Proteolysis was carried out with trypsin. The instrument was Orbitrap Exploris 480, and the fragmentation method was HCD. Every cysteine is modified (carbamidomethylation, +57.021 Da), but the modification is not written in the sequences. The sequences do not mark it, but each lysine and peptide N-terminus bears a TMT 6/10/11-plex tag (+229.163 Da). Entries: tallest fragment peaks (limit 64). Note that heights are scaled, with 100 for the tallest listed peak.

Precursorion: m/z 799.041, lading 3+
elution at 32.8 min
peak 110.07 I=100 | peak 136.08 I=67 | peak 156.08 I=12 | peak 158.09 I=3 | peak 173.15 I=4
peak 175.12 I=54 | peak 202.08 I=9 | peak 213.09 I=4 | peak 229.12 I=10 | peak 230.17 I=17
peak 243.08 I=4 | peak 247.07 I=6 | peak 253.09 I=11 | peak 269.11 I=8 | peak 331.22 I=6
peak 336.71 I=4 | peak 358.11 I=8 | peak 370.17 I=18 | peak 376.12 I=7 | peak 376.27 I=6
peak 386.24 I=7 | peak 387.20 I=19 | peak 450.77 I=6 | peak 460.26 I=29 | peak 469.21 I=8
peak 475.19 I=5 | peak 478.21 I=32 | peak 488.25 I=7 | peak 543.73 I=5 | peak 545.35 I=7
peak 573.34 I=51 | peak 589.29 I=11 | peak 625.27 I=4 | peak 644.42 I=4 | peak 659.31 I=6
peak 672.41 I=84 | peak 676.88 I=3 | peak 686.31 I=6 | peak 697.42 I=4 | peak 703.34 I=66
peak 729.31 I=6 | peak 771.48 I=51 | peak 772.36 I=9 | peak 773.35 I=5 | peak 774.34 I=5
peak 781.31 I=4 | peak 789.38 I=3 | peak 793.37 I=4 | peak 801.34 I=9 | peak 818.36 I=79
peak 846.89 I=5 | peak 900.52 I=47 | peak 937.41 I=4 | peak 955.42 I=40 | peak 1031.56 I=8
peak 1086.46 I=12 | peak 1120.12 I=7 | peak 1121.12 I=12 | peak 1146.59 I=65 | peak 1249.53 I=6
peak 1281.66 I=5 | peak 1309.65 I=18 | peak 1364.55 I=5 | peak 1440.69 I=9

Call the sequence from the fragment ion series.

The precursor's neutral mass is 2394.101 Da, given m/z 799.041 and charge 3+.

Start at 19.018 (water plus a proton) and follow the y series from the C-terminus:
y1 175.12: +156.10 = R
y3 387.20: +212.08 = possibly D + P
y4 488.25: +101.05 = T
y5 589.29: +101.04 = T
y6 703.34: +114.05 = N
y7 818.36: +115.02 = a gap consistent with D
y8 955.42: +137.06 = H
y9 1086.46: +131.04 = M
y10 1249.53: +163.07 = Y
y11 1364.55: +115.02 = D
The whole peptide (MH+) lies 1030.56 above the last y ion, matching a stretch that the mass alone does not identify

b ladder, starting at 1.007 for a proton, read from the N-terminus:
b1 331.22: +330.21 = T with the terminal +229.16
b2 460.26: +129.04 = E
b3 573.34: +113.08 = L/I
b4 672.41: +99.07 = V
b5 771.48: +99.07 = V
b6 900.52: +129.04 = E
b7 1031.56: +131.04 = M
b8 1146.59: +115.03 = D
b9 1309.65: +163.06 = Y
b10 1440.69: +131.04 = M

The steps fix TELVVEMDYMH<gap 115.02>NTT<gap 212.08>R, where a mass stands for residues that they leave open. Any L could be I.

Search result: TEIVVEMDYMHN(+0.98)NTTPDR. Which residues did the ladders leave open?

The gap of 115.02 is N(+0.98), calculated 115.027.
The gap of 212.08 is PD, calculated 212.080.
Whole peptide: calculated 2394.103 Da, measured 2394.101.

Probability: 0.99
Annotation:
| m/z | ion |
|---|---|
| 110.07 | immonium H |
| 136.08 | immonium Y |
| 158.09 | y1-17 |
| 175.12 | y1 |
| 213.09 | internal PD |
| 229.12 | internal VE |
| 230.17 | intact tag |
| 247.07 | internal MD |
| 253.09 | internal HN(+0.98) |
| 269.11 | internal MH |
| 331.22 | b1 |
| 358.11 | internal EMD-18 |
| 370.17 | y3-17 |
| 376.12 | internal EMD |
| 387.20 | y3 |
| 460.26 | b2 |
| 469.21 | y8-18^2 |
| 475.19 | internal VEMD |
| 478.21 | y8^2 |
| 488.25 | y4 |
| 543.73 | y9^2 |
| 545.35 | a3 |
| 573.34 | b3 |
| 589.29 | y5 |
| 625.27 | y10^2 |
| 644.42 | a4 |
| 672.41 | b4 |
| 686.31 | y6-17 |
| 703.34 | y6 |
| 771.48 | b5 |
| 789.38 | b11^2 |
| 793.37 | prec-17^3 |
| 801.34 | y7-17 |
| 818.36 | y7 |
| 846.89 | b12^2 |
| 900.52 | b6 |
| 937.41 | y8-18 |
| 955.42 | y8 |
| 1031.56 | b7 |
| 1086.46 | y9 |
| 1146.59 | b8 |
| 1249.53 | y10 |
| 1281.66 | a9 |
| 1309.65 | b9 |
| 1364.55 | y11 |
| 1440.69 | b10 |